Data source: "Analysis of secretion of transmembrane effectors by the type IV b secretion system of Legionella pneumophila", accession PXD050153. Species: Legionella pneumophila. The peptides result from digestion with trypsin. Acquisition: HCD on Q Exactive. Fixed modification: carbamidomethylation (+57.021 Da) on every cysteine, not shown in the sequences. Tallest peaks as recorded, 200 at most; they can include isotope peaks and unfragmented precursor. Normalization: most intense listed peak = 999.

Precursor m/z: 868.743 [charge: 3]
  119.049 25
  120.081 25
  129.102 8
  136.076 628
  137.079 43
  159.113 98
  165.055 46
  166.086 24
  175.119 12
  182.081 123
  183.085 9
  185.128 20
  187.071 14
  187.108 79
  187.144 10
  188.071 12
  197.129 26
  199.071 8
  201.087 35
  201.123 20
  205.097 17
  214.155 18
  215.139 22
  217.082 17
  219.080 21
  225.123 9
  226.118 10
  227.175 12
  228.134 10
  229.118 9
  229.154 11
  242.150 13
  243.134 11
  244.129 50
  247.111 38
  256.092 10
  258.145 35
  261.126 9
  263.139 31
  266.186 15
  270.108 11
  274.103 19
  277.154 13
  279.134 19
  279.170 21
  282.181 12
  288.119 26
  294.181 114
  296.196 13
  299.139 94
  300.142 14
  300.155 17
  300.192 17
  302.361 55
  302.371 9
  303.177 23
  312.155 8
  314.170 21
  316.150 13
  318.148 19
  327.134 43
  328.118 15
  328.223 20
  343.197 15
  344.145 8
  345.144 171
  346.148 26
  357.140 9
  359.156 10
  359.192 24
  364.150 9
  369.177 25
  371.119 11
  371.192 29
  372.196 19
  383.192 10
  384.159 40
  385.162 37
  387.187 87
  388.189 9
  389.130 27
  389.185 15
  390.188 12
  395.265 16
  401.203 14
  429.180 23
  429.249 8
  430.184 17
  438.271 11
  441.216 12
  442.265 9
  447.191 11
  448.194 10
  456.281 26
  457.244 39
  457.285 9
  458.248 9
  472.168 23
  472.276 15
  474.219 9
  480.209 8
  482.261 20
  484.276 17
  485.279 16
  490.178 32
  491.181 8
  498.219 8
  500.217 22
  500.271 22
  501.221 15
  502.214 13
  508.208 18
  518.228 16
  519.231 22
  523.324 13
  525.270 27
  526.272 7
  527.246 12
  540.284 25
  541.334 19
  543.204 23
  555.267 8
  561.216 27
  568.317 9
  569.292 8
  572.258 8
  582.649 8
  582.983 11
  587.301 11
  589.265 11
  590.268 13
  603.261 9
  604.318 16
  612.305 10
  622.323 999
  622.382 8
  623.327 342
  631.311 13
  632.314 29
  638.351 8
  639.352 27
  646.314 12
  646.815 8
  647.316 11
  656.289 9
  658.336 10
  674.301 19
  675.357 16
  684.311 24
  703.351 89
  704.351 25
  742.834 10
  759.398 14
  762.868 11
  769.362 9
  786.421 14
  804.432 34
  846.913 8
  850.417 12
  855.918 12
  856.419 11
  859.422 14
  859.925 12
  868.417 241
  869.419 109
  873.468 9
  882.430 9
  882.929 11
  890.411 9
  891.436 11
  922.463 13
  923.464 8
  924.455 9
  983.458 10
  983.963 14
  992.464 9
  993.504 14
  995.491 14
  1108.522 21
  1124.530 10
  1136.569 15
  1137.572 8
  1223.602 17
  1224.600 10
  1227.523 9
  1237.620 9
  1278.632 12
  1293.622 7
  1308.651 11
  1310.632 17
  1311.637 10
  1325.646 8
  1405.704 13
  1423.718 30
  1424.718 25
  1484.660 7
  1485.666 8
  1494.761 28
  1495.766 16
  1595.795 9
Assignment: SVAEISAVNHQSSLATDASDIYYY
Match confidence: secure, 99%
Molecular formula: C114H170N28O42; Calculated monoisotopic mass: 2603.2027 Da; Backbone bonds with an ion: 18 of 23; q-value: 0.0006; Neutral mass: 2603.207 Da; Residues the ladder does not order: S1-V2, V8-Q11, S19-D20
Interpreted peaks:
182.081	y1
345.144	y2
508.208	y3
187.108	b2
258.145	b3
387.187	b4
500.271	b5
587.301	b6
658.336	b7
1136.569	b11
1223.602	b12
612.305	b12^2
1310.632	b13
1423.718	b14
1494.761	b15
1595.795	b16
855.918	b17^2
891.436	b18^2
992.464	b20^2
327.134	y2-H2O
369.177	b4-H2O
482.261	b5-H2O
569.292	b6-H2O
1405.704	b14-H2O
703.351	b14-H2O^2
846.913	b17-H2O^2
882.430	b18-H2O^2
983.458	b20-H2O^2
159.113	a2
359.192	a4
472.276	a5
256.092	DAS-H2O internal
270.108	ATD-H2O internal
274.103	DAS internal
288.119	ATD internal
300.155	VAE internal
314.170	AEI internal
316.150	SDI internal
359.156	ATDA internal
389.130	DASD internal
401.203	AEIS internal
136.076	imm. Y
137.079	imm. Y+i
183.085	y1+i
346.148	y2+i
388.189	b4+i
856.419	b17^2+i
882.929	b18-H2O^2+i
983.963	b20-H2O^2+i
1137.572	b11+i
1224.600	b12+i
1311.637	b13+i
1424.718	b14+i
1495.766	b15+i